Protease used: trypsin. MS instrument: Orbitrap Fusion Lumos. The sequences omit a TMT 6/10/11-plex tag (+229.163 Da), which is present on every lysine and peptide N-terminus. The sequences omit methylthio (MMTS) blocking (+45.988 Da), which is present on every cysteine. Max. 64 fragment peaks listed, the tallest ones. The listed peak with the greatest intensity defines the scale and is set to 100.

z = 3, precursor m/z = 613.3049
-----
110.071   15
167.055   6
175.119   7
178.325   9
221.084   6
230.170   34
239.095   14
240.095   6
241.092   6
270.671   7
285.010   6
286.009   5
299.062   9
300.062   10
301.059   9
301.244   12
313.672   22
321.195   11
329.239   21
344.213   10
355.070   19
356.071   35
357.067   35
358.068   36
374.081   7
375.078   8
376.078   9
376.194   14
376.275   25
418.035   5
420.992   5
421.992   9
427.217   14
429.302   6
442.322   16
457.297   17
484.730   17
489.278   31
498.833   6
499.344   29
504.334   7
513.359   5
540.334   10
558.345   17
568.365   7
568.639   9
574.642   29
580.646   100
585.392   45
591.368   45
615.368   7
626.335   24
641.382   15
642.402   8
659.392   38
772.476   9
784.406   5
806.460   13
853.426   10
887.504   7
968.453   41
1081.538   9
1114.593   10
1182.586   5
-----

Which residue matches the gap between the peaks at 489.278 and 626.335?
The distance between the peaks is 137.057, which fits the residue mass of histidine (H), 137.059.

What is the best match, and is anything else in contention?
NITTIDS[+79.9663]GTHLNSR (98%)

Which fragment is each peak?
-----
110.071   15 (imm(H))
167.055   6 (?)
175.119   7 (y1+)
178.325   9 (?)
221.084   6 (?)
230.170   34 (cleaved tag)
239.095   14 (?)
240.095   6 (?)
241.092   6 (?)
270.671   7 (?)
285.010   6 (?)
286.009   5 (?)
299.062   9 (?)
300.062   10 (?)
301.059   9 (?)
301.244   12 (?)
313.672   22 (y5++)
321.195   11 (?)
329.239   21 (?)
344.213   10 (b1+)
355.070   19 (?)
356.071   35 (?)
357.067   35 (?)
358.068   36 (?)
374.081   7 (?)
375.078   8 (?)
376.078   9 (?)
376.194   14 (y3+)
376.275   25 (?)
418.035   5 (?)
420.992   5 (?)
421.992   9 (?)
427.217   14 (y8-H3PO4++)
429.302   6 (a2+)
442.322   16 (?)
457.297   17 (b2+)
484.730   17 (y9-H3PO4++)
489.278   31 (y4+)
498.833   6 (?)
499.344   29 (?)
504.334   7 (?)
513.359   5 (?)
540.334   10 (b3-H2O+)
558.345   17 (b3+)
568.365   7 (?)
568.639   9 (?)
574.642   29 (?)
580.646   100 (p-H3PO4+++)
585.392   45 (?)
591.368   45 (?)
615.368   7 (?)
626.335   24 (y5+)
641.382   15 (b4-H2O+)
642.402   8 (?)
659.392   38 (b4+)
772.476   9 (b5+)
784.406   5 (y7+)
806.460   13 (?)
853.426   10 (y8-H3PO4+)
887.504   7 (b6+)
968.453   41 (y9-H3PO4+)
1081.538   9 (y10-H3PO4+)
1114.593   10 (b9-H3PO4+)
1182.586   5 (y11-H3PO4+)
-----

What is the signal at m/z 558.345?
m/z 558.345: b3+, the first 3 residues (NIT), charge 1+.

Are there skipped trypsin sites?
It has none.

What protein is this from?
Periplakin (Ppl, Q9R269), residues 1597 to 1610.

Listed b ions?
b1, b2, b3, b4, b5 and b6.